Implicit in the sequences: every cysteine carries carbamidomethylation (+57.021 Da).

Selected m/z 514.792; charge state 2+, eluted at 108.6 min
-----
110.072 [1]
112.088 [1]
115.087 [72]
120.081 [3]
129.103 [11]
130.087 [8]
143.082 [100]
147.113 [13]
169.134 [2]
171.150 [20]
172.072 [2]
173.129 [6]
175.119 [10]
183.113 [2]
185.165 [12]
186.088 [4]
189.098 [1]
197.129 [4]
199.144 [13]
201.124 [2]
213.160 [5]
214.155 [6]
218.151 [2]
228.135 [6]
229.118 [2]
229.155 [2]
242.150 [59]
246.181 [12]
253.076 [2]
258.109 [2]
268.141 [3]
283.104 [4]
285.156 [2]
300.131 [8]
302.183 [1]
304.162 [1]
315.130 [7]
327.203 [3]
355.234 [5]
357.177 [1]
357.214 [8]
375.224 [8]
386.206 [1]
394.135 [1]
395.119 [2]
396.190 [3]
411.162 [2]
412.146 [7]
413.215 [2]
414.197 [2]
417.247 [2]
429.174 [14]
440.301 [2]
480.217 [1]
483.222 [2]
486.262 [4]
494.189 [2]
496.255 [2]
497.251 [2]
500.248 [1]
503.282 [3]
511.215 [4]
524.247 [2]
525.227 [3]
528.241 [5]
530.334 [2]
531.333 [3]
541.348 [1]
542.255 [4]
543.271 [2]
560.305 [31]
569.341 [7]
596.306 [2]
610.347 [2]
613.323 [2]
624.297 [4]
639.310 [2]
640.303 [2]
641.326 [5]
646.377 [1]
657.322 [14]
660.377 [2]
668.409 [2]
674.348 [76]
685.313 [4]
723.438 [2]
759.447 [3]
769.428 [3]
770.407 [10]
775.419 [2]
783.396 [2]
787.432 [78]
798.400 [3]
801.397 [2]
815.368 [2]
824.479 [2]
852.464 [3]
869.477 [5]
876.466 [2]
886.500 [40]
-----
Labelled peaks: [(147.113, "y_1"), (246.181, "y_2"), (375.224, "y_3"), (503.282, "y_4"), (560.305, "y_5"), (674.348, "y_6"), (787.432, "y_7"), (886.500, "y_8"), (143.082, "b_1"), (242.150, "b_2"), (355.234, "b_3"), (783.396, "b_7"), (129.103, "y_1-18"), (130.087, "y_1-17"), (229.155, "y_2-17"), (357.214, "y_3-18"), (657.322, "y_6-17"), (769.428, "y_7-18"), (770.407, "y_7-17"), (869.477, "y_8-17"), (115.087, "a_1"), (214.155, "a_2"), (172.072, "internal-NG"), (185.165, "internal-VI-28"), (186.088, "internal-GQ"), (201.124, "internal-EV-28"), (213.160, "internal-VI"), (228.135, "internal-IN"), (229.118, "internal-EV"), (258.109, "internal-QE"), (285.156, "internal-ING"), (300.131, "internal-NGQ"), (315.130, "internal-GQE"), (327.203, "internal-VIN"), (357.177, "internal-QEV"), (413.215, "internal-INGQ"), (414.197, "internal-GQEV"), (429.174, "internal-NGQE")]
Best match: [Carbamyl]-VVINGQEVK
Estimated probability: 0.99
Alternative assignments: none close
Mods: carbamylation on the N-terminus | Chemical formula: C44H77N13O15 | Cleavages seen: 8 of 8 | Protein match: Leukotriene A-4 hydrolase (LTA4H, P09960) | Protein positions: 65-73 | Precursor neutral mass: 1027.569 Da

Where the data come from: Taxonomy: Homo sapiens. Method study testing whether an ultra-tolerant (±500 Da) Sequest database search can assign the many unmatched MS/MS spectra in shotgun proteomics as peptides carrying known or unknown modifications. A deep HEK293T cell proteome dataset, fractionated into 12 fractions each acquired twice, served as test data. Experimental condition: strain: HEK293T; material: cells; method: Q Exactive, data-dependent MS/MS. Peptides were generated by digestion with trypsin. Fragmentation = HCD.